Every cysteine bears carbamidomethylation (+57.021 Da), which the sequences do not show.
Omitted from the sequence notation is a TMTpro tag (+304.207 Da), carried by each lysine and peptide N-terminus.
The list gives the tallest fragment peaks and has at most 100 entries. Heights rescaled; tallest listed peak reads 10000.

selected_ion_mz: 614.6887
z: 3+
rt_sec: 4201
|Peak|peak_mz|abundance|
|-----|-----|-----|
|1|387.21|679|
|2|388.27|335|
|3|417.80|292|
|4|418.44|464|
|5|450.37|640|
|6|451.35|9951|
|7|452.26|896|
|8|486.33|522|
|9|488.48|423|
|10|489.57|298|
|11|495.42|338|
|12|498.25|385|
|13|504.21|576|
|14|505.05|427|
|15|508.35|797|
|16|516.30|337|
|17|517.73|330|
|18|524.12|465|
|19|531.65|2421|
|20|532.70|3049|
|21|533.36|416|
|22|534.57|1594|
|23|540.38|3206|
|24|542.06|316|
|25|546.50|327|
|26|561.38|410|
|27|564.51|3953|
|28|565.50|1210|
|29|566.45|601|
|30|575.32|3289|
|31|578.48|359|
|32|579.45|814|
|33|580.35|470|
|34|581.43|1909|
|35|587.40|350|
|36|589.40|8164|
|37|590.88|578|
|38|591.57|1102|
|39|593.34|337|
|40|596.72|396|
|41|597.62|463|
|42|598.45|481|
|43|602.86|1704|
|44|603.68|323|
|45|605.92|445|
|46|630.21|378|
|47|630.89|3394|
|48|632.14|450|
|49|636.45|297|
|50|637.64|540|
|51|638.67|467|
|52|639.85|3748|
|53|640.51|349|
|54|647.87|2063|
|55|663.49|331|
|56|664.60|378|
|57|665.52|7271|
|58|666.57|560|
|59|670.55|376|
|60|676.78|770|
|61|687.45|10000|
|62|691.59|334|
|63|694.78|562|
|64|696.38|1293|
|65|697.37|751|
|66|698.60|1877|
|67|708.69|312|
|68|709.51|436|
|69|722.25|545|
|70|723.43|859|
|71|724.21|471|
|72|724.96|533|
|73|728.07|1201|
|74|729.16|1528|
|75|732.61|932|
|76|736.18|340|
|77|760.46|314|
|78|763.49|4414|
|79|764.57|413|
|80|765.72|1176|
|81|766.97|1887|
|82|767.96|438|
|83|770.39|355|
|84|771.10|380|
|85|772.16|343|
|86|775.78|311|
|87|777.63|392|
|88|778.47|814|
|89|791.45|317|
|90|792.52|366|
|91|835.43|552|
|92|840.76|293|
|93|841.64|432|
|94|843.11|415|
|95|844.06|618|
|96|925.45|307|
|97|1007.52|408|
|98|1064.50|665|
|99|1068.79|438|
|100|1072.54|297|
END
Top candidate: VTEEPM(ox)GITLK (99%)
Modifications: oxidation on M6
Elemental formula: C69[13C]14H142N14[15N]4O25S
Intensity explained: 54%
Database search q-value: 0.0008
From protein: 55 kDa erythrocyte membrane protein (MPP1, Q00013)
Protein's organism: Homo sapiens
Observed mass: 1841.044 Da
Residues the ladder does not order: V1-E4, P5-M6
Assigned peaks: 451.35 y1+, 452.26 y1+ iso1, 532.70 b7++, 540.38 y7++, 564.51 y2+, 565.50 y2+ iso1, 589.40 b8++, 630.89 b9-H2O++, 639.85 b9++, 665.52 y3+, 666.57 y3+ iso1, 687.45 b10-H2O++, 696.38 b10++, 763.49 b4+, 764.57 b4+ iso1, 778.47 y4+, 1007.52 b6+, 1064.50 b7+

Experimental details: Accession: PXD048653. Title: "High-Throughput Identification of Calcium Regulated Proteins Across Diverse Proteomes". Species: Homo sapiens. HEK293T lysate mixed with EGTA, CaCl2, MgCl2 or both, heated 42-62 °C, soluble fraction collected; reduced, alkylated, SP3 cleanup, LysC/trypsin digestion, TMTpro labelling, fractionation; Orbitrap Eclipse LC-MS/MS. Conditions of this sample: strain: HEK293T; material: cell lysate, soluble fraction after heating; treatment: thermal gradient 42-62 °C (PISA); fraction: 3. The enzyme used for digestion was trypsin. Data were collected with CID fragmentation on Orbitrap Eclipse. MS2 resolution: low (0.5 m/z tolerance).